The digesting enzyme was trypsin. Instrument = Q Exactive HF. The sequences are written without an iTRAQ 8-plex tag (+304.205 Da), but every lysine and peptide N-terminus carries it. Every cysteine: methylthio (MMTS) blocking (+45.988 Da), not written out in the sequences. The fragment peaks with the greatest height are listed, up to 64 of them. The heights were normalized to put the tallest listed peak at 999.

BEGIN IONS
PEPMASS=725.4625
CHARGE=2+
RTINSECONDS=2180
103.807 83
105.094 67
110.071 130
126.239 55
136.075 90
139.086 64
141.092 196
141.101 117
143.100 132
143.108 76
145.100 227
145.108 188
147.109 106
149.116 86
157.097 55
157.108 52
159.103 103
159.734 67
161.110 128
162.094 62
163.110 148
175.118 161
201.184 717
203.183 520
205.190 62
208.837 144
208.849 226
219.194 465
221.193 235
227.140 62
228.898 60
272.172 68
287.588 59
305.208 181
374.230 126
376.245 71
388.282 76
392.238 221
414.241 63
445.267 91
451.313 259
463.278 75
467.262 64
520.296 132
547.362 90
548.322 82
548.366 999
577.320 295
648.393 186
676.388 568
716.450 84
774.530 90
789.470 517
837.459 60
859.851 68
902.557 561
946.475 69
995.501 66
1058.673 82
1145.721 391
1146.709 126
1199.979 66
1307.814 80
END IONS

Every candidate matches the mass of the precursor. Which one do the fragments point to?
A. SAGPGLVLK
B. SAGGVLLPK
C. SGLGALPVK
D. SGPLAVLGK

The answer is B, SAGGVLLPK.

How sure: 99%
Assignments:
305.208: tag ion
392.238: b1
445.267: b2-18
451.313: y1
463.278: b2
520.296: b3
548.366: y2
577.320: b4
648.393: a5
676.388: b5
716.450: precursor-18^2
774.530: y4
789.470: b6
902.557: b7
1058.673: y8